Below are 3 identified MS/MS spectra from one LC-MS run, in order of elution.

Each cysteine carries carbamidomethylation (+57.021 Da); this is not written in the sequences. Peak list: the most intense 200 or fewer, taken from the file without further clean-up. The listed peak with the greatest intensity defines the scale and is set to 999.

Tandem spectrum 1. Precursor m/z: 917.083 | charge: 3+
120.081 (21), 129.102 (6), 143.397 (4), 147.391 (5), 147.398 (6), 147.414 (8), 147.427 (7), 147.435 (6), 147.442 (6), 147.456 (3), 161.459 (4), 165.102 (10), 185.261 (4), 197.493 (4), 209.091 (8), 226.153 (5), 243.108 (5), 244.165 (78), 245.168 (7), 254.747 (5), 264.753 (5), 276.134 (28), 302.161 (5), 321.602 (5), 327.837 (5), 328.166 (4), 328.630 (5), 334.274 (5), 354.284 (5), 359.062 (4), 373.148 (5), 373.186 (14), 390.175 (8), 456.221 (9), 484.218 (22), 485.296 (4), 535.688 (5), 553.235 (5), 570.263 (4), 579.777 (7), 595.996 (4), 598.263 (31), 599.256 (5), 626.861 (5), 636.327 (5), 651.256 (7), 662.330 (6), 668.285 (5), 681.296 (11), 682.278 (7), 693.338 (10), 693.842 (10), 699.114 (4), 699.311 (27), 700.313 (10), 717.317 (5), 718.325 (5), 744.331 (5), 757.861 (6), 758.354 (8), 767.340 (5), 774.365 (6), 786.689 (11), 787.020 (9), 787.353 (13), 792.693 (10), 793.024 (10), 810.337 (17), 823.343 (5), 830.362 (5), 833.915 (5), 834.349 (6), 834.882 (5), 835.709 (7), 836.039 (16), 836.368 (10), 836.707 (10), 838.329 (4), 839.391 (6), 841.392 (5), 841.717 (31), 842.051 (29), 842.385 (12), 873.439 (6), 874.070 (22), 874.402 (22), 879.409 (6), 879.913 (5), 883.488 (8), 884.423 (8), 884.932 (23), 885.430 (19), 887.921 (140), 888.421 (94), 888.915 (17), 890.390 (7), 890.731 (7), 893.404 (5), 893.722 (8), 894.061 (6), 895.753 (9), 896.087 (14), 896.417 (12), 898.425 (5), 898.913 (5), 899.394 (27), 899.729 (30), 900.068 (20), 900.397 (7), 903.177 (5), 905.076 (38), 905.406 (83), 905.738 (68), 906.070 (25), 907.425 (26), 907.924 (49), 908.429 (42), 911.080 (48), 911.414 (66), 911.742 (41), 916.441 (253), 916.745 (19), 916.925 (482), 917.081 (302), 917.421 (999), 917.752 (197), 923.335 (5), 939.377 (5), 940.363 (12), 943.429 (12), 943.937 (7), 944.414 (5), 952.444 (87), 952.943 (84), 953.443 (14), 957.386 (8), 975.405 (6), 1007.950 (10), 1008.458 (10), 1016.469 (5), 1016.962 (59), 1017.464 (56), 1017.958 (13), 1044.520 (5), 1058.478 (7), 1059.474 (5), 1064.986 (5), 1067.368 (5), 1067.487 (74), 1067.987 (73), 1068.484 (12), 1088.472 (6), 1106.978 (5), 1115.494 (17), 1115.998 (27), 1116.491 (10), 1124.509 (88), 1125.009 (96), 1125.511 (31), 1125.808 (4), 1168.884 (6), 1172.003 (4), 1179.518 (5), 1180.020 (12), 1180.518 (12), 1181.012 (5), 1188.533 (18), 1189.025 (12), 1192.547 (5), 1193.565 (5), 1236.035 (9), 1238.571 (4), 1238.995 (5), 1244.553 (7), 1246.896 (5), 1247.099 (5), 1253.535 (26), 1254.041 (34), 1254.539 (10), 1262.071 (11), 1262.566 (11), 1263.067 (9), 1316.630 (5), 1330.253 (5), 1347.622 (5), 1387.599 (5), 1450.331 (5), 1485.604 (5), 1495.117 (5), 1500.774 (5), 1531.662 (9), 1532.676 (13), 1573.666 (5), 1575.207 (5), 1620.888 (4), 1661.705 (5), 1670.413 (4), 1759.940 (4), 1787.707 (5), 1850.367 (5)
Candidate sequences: {"EPFQNTEEPYENIRNEGQNTDPK": "very high, 99%"}
Chemical formula: C116H173N33O45
Observed mass: 2748.227 Da
Annotation: 244.165 -> y2 | 579.777 -> y10^2 | 636.327 -> y11^2 | 693.338 -> y12^2 | 757.861 -> y13^2 | 839.391 -> y14^2 | 887.921 -> y15^2 | 952.444 -> y16^2 | 1016.962 -> y17^2 | 1067.487 -> y18^2 | 1124.509 -> y19^2 | 1188.533 -> y20^2 | 792.693 -> y20^3 | 1262.071 -> y21^2 | 841.717 -> y21^3 | 874.070 -> y22^3 | 717.317 -> b6 | 975.405 -> b8 | 1088.472 -> b18^2 | 1253.535 -> b21^2 | 129.102 -> y1-18 | 226.153 -> y2-18 | 879.409 -> y15-17^2 | 943.429 -> y16-18^2 | 1007.950 -> y17-18^2 | 1058.478 -> y18-18^2 | 1115.494 -> y19-18^2 | 1115.998 -> y19-17^2 | 1179.518 -> y20-18^2 | 1180.020 -> y20-17^2 | 209.091 -> b2-18 | 484.218 -> b4-18 | 598.263 -> b5-18 | 699.311 -> b6-18 | 957.386 -> b8-18 | 1573.666 -> b13-18 | 911.080 -> parent-18^3 | 917.081 -> parent^3 | 243.108 -> internal QN | 276.134 -> internal FQ | 373.186 -> internal PFQ | 390.175 -> internal FQN | 120.081 -> imm(F) | 245.168 -> y2 isotope | 693.842 -> y12^2 isotope | 700.313 -> b6-18 isotope | 793.024 -> y20^3 isotope | 842.051 -> y21^3 isotope | 842.385 -> y21^3 2nd isotope | 874.402 -> y22^3 isotope | 879.913 -> y15-17^2 isotope | 888.421 -> y15^2 isotope | 888.915 -> y15^2 2nd isotope | 911.414 -> parent-18^3 isotope | 911.742 -> parent-18^3 2nd isotope | 943.937 -> y16-18^2 isotope | 952.943 -> y16^2 isotope | 953.443 -> y16^2 2nd isotope | 1008.458 -> y17-18^2 isotope | 1017.464 -> y17^2 isotope | 1017.958 -> y17^2 2nd isotope | 1067.987 -> y18^2 isotope | 1068.484 -> y18^2 2nd isotope | 1116.491 -> y19-17^2 isotope | 1125.009 -> y19^2 isotope | 1125.511 -> y19^2 2nd isotope | 1180.518 -> y20-17^2 isotope | 1181.012 -> y20-17^2 2nd isotope | 1189.025 -> y20^2 isotope | 1254.041 -> b21^2 isotope | 1254.539 -> b21^2 2nd isotope | 1262.566 -> y21^2 isotope | 1263.067 -> y21^2 2nd isotope

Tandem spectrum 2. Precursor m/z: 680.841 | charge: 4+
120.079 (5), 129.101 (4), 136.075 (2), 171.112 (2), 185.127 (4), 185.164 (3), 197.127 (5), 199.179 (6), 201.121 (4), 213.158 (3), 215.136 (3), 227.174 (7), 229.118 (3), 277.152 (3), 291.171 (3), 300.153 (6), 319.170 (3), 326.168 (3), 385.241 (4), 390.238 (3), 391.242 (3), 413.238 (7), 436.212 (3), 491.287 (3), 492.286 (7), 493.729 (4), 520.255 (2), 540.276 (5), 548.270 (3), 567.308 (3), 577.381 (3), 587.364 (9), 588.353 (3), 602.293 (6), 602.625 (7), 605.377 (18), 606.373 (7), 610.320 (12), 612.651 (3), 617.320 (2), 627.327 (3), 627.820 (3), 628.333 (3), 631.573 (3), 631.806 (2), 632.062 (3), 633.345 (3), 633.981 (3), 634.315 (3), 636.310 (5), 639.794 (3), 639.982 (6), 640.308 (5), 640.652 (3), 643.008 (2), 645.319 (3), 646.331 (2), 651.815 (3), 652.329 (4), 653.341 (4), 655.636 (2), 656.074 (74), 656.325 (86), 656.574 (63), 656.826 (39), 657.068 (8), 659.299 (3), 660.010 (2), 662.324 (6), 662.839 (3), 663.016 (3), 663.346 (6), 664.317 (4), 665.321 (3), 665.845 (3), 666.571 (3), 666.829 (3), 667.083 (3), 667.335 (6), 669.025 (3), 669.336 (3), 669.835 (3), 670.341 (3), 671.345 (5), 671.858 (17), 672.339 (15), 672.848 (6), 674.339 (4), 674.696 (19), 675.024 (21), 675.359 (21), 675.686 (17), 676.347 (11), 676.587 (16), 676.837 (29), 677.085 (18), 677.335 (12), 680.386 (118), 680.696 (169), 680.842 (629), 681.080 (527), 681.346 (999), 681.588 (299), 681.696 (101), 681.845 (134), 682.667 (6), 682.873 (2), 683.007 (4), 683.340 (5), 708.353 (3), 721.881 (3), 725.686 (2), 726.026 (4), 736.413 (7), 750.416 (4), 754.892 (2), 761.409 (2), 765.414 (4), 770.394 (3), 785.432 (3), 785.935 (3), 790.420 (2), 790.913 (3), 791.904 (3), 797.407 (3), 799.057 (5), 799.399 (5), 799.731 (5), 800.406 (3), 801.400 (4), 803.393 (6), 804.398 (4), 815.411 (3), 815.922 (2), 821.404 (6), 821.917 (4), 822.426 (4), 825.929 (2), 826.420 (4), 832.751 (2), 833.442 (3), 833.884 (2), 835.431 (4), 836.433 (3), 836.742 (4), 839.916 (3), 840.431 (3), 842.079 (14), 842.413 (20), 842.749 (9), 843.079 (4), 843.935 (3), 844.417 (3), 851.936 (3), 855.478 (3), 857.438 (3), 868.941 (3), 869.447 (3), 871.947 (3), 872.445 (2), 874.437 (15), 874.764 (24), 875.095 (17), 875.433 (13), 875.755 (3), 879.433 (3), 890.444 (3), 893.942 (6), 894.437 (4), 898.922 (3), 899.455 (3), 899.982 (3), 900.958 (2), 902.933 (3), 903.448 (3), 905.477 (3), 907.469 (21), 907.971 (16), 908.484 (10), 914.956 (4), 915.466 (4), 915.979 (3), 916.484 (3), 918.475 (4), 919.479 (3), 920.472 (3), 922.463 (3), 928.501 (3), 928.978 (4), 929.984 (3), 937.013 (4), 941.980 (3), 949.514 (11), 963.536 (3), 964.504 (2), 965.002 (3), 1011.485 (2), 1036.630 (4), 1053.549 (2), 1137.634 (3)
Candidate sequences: {"VPESGEHYELHLLHYLQENLGSR": "high, 90%"}
Chemical formula: C121H182N34O38
Observed mass: 2719.335 Da
Annotation: 319.170 -> y3 | 803.393 -> y7 | 540.276 -> y9^2 | 721.881 -> y12^2 | 790.420 -> y13^2 | 799.057 -> y20^3 | 842.079 -> y21^3 | 631.806 -> y21^4 | 874.437 -> y22^3 | 656.074 -> y22^4 | 197.127 -> b2 | 326.168 -> b3 | 639.794 -> b11^2 | 821.404 -> b14^2 | 902.933 -> b15^2 | 602.293 -> b15^3 | 639.982 -> b16^3 | 682.667 -> b17^3 | 725.686 -> b18^3 | 801.400 -> b20^3 | 899.455 -> y8-17 | 893.942 -> b15-18^2 | 676.347 -> parent-18^4 | 676.587 -> parent-17^4 | 680.842 -> parent^4 | 136.075 -> imm(Y) | 602.625 -> b15^3 isotope | 632.062 -> y21^4 isotope | 656.325 -> y22^4 isotope | 656.574 -> y22^4 2nd isotope | 656.826 -> y22^4 3rd isotope | 676.837 -> parent-17^4 isotope | 677.085 -> parent-17^4 2nd isotope | 677.335 -> parent-17^4 3rd isotope | 683.007 -> b17^3 isotope | 683.340 -> b17^3 2nd isotope | 726.026 -> b18^3 isotope | 799.399 -> y20^3 isotope | 799.731 -> y20^3 2nd isotope | 804.398 -> y7 isotope | 842.413 -> y21^3 isotope | 842.749 -> y21^3 2nd isotope | 843.079 -> y21^3 3rd isotope | 874.764 -> y22^3 isotope | 875.095 -> y22^3 2nd isotope | 875.433 -> y22^3 3rd isotope | 894.437 -> b15-18^2 isotope

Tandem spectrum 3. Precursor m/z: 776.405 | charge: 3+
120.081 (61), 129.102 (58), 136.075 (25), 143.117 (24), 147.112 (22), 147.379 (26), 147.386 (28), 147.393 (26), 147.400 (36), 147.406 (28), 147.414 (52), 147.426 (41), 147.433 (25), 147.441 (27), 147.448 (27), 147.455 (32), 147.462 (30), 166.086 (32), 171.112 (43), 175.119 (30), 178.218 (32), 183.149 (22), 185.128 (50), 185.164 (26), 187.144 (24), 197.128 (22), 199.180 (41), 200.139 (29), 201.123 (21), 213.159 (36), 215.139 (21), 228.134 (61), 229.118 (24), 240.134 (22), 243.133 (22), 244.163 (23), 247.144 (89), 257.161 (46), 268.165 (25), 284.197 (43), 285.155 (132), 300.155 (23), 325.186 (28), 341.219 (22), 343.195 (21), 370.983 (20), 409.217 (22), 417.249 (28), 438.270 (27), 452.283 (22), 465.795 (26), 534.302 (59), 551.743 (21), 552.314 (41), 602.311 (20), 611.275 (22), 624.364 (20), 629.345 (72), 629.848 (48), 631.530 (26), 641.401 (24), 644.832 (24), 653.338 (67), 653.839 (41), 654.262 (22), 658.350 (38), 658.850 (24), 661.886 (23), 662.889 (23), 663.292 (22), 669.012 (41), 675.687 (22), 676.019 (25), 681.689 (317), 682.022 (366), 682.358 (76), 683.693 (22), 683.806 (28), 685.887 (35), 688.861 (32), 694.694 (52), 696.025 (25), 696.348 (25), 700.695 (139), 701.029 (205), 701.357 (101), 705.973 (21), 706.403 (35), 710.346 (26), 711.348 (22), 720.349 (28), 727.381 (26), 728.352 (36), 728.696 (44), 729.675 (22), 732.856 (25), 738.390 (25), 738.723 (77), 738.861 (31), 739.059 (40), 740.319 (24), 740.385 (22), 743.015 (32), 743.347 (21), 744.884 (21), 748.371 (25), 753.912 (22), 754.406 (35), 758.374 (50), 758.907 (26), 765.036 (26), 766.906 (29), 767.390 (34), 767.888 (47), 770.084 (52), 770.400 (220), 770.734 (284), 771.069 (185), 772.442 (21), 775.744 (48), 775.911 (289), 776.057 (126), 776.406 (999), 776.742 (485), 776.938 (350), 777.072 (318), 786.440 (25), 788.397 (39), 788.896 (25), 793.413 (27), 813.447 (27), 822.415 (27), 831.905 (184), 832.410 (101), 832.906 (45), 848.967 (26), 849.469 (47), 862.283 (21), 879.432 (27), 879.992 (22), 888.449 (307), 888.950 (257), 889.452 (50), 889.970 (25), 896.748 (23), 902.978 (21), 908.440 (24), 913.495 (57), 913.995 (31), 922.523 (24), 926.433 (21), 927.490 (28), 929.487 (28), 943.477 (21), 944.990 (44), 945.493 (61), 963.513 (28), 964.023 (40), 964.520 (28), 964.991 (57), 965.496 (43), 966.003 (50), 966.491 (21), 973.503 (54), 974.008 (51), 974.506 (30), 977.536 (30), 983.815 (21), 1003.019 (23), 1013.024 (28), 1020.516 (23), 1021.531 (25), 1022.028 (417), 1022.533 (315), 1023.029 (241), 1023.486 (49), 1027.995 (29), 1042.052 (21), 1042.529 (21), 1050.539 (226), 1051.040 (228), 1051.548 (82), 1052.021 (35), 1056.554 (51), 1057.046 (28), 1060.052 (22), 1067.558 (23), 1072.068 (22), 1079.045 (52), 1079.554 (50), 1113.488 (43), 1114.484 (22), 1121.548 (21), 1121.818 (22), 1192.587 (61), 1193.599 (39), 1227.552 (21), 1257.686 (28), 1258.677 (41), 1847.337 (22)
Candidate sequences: {"GGLGPGLISVLHISGTQESDFSR": "high, 90%"}
Chemical formula: C101H163N29O34
Observed mass: 2326.193 Da
Annotation: 175.119 -> y1 | 409.217 -> y3 | 611.275 -> y5 | 740.319 -> y6 | 1113.488 -> y10 | 738.861 -> y13^2 | 788.397 -> y14^2 | 831.905 -> y15^2 | 888.449 -> y16^2 | 944.990 -> y17^2 | 973.503 -> y18^2 | 1022.028 -> y19^2 | 1050.539 -> y20^2 | 700.695 -> y20^3 | 738.390 -> y21^3 | 228.134 -> b3 | 285.155 -> b4 | 552.314 -> b7 | 964.991 -> y18-17^2 | 1013.024 -> y19-18^2 | 534.302 -> b7-18 | 200.139 -> a3 | 257.161 -> a4 | 770.400 -> parent-18^3 | 776.406 -> parent^3 | 268.165 -> internal LGP | 284.197 -> internal GLI | 325.186 -> internal GLGP | 120.081 -> imm(F) | 701.029 -> y20^3 isotope | 701.357 -> y20^3 2nd isotope | 770.734 -> parent-18^3 isotope | 771.069 -> parent-18^3 2nd isotope | 776.742 -> parent^3 isotope | 777.072 -> parent^3 2nd isotope | 788.896 -> y14^2 isotope | 832.410 -> y15^2 isotope | 832.906 -> y15^2 2nd isotope | 888.950 -> y16^2 isotope | 889.452 -> y16^2 2nd isotope | 945.493 -> y17^2 isotope | 965.496 -> y18-17^2 isotope | 966.003 -> y18-17^2 2nd isotope | 974.008 -> y18^2 isotope | 974.506 -> y18^2 2nd isotope | 1022.533 -> y19^2 isotope | 1023.029 -> y19^2 2nd isotope | 1051.040 -> y20^2 isotope | 1051.548 -> y20^2 2nd isotope | 1114.484 -> y10 isotope

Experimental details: How were the ions fragmented? By HCD. Source: synthetic peptides.